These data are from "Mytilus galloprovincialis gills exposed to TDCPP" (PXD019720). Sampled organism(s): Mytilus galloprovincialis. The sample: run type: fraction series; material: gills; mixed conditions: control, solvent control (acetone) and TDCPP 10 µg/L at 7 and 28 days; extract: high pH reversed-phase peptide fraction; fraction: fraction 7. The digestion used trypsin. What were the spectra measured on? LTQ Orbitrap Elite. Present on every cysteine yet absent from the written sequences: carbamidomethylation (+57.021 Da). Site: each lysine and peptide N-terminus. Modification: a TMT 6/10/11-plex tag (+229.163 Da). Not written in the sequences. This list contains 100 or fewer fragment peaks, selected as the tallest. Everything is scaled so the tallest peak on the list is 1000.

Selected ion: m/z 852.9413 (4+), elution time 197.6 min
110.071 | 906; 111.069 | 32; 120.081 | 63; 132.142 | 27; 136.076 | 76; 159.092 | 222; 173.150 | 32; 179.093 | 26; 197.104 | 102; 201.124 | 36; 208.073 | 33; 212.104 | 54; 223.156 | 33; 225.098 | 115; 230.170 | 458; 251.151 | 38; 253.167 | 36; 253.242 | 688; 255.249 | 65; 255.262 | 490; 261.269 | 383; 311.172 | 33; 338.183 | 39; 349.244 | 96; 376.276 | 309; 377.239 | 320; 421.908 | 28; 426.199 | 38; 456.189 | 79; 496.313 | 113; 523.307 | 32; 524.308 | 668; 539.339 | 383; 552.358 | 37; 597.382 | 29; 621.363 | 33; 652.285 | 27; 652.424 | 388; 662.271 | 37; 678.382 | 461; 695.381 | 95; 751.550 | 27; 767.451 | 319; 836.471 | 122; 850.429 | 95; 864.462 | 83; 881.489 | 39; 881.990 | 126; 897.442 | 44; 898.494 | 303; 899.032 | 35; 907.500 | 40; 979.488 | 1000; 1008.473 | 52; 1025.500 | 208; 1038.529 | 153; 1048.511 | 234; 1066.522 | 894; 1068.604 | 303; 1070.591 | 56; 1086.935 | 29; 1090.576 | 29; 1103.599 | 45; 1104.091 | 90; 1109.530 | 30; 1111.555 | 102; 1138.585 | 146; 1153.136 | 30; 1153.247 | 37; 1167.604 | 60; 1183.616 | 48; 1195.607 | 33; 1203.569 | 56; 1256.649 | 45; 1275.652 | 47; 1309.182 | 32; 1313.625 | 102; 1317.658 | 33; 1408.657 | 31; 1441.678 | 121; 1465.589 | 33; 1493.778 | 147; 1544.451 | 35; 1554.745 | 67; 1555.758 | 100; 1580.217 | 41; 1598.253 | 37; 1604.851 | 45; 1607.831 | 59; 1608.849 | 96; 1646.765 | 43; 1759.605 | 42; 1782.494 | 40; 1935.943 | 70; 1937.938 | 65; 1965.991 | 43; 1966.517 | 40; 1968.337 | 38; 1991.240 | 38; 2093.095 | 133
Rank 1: FFPGWDSHLQSDIRPNVDGIMDLYK
Certainty: 0.99
Lower-ranked matches: n/a
PTMs: only the fixed ones
Molecular formula: C151[13C]8H236N36[15N]2O43S
Calculated monoisotopic mass: 3407.7378 Da
Error: -0.5 ppm
Share of listed intensity explained: 65%
From protein: Amine oxidase domain-containing protein (MGAL_10B084711, A0A8B6G0B6)
Residues: 206-230
Species: Mytilus galloprovincialis
Residues whose order the peaks leave open: Q10-D12, I13-R14, P15-V17, G19-I20
What each peak is:
* 110.071 = immonium H
* 120.081 = immonium F
* 136.076 = immonium Y
* 159.092 = immonium W
* 197.104 = internal SH-CO
* 212.104 = internal PN
* 223.156 = internal HL-CO
* 225.098 = internal SH
* 230.170 = tag ion
* 251.151 = internal HL
* 311.172 = internal PNV
* 338.183 = internal SHL
* 349.244 = a1
* 376.276 = y1
* 377.239 = b1
* 426.199 = internal PNVD
* 456.189 = internal PGWD
* 496.313 = a2
* 524.308 = b2
* 539.339 = y2
* 621.363 = b3
* 652.424 = y3
* 678.382 = b4
* 767.451 = y4
* 836.471 = a5
* 864.462 = b5
* 881.990 = y13++
* 898.494 = y5
* 979.488 = b6
* 1038.529 = y16-NH3++
* 1048.511 = b7-H2O
* 1066.522 = b7
* 1068.604 = y7
* 1103.599 = y17++
* 1183.616 = y8
* 1493.778 = y11
* 2093.095 = y16